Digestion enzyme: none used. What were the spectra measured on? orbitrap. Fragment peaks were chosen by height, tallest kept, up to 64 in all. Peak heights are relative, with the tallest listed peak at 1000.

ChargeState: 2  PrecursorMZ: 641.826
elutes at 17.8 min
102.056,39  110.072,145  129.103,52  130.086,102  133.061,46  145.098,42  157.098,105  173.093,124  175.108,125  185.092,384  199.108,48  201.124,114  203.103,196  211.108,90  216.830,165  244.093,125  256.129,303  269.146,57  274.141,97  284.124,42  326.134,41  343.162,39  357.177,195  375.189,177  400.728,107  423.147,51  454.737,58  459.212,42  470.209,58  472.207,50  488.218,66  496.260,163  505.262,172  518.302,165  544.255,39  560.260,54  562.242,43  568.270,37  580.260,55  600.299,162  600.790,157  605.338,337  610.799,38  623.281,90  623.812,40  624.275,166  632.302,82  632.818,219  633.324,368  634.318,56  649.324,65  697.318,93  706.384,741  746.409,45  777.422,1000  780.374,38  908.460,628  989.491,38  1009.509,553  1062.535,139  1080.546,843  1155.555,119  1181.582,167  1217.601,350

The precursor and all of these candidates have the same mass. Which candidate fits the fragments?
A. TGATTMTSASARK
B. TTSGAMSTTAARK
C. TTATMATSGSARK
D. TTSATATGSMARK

C
b and y ions that find a matching peak: 1 for A, 3 for B, 13 for C and 3 for D.

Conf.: confident, 99%
Matched peaks: 518.302 is y5+, 605.338 is y6+, 706.384 is y7+, 777.422 is y8+, 908.460 is y9+, 454.737 is y9++, 1009.509 is y10+, 505.262 is y10++, 1080.546 is y11+, 1181.582 is y12+, 203.103 is b2+, 274.141 is b3+, 375.189 is b4+, 129.103 is y1-H2O+, 130.086 is y1-NH3+, 496.260 is y10-H2O++, 1062.535 is y11-H2O+, 185.092 is b2-H2O+, 256.129 is b3-H2O+, 357.177 is b4-H2O+, 488.218 is b5-H2O+, 560.260 is b12-NH3++, 175.108 is a2+, 632.818 is p-H2O++, 145.098 is int(TA-CO), 173.093 is int(TA)